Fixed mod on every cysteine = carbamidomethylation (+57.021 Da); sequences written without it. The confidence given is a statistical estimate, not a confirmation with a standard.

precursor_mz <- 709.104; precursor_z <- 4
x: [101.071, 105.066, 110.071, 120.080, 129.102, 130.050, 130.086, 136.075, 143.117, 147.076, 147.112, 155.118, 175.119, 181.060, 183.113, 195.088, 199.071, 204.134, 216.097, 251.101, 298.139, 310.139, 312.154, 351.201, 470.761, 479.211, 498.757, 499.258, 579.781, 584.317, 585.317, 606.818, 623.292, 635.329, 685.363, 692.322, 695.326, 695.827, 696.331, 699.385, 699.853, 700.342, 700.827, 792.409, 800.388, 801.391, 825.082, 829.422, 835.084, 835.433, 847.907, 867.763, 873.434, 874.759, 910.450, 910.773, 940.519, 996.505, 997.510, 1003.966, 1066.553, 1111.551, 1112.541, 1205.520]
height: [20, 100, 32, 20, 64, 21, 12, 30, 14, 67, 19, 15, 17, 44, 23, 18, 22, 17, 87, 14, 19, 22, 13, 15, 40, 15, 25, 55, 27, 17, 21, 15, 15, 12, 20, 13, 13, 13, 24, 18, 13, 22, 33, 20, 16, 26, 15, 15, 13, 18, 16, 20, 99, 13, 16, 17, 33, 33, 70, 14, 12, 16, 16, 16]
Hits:
* SQNQVRIPSQAQEYGHKENKISYQ selected as M+1, 0.35
* SQN[+0.9840]QVRIPSQAQEYGHKENKISYQ, 0.25
* SQNQ[+0.9840]VRIPSQAQEYGHKENKISYQ, 0.20
* SQNQVRIPSQ[+0.9840]AQEYGHKENKISYQ, 0.10
Taxon: Homo sapiens
Matched peaks, assuming the first: y1 (147.076), y2 (310.139), y14²⁺ (847.907), y20³⁺ (792.409), y21³⁺ (835.084), b2 (216.097), y1-NH3 (130.050), b2-NH3 (199.071), imm Q (101.071), imm H (110.071), imm Y (136.075)

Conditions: Organism of origin: Homo sapiens. Recorded for this sample: material: ejaculated spermatozoa. Ion dissociation was performed by HCD.